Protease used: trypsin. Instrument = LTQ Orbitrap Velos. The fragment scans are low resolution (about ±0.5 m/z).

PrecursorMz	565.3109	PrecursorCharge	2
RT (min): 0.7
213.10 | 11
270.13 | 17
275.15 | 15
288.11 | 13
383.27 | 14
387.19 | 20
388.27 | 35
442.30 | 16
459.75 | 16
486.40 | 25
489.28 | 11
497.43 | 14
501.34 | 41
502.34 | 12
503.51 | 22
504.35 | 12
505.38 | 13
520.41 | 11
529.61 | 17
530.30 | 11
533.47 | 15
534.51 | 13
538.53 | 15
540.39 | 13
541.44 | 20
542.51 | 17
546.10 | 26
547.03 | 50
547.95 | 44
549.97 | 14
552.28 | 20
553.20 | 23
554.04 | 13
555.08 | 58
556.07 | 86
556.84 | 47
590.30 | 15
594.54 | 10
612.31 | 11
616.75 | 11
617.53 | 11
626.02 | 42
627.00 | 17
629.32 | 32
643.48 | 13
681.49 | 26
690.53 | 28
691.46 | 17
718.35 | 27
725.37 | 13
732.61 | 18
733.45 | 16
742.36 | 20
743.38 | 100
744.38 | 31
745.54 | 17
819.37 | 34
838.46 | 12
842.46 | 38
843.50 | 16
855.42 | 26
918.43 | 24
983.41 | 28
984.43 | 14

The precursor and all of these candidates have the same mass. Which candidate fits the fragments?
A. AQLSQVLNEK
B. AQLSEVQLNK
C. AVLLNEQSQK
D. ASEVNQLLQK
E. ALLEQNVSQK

The answer is D.

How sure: confident, 99%
What each peak is: y(2) = 275.15, y(3) = 388.27, y(4) = 501.34, y(5) = 629.32, y(6) = 743.38, y(7) = 842.46, y(8)^2 = 486.40, b(3) = 288.11, b(4) = 387.19, b(7) = 742.36, b(8) = 855.42, b(9) = 983.41, b(3)-H2O = 270.13, b(8)-NH3 = 838.46, y(5)-NH3 or b(6)-NH3 = 612.31, b(7)-NH3 or y(6)-H2O = 725.37, precursor-H2O^2 = 556.07, y(4) M+1 = 502.34, y(6) M+1 = 744.38, y(7) M+1 = 843.50, b(9) M+1 = 984.43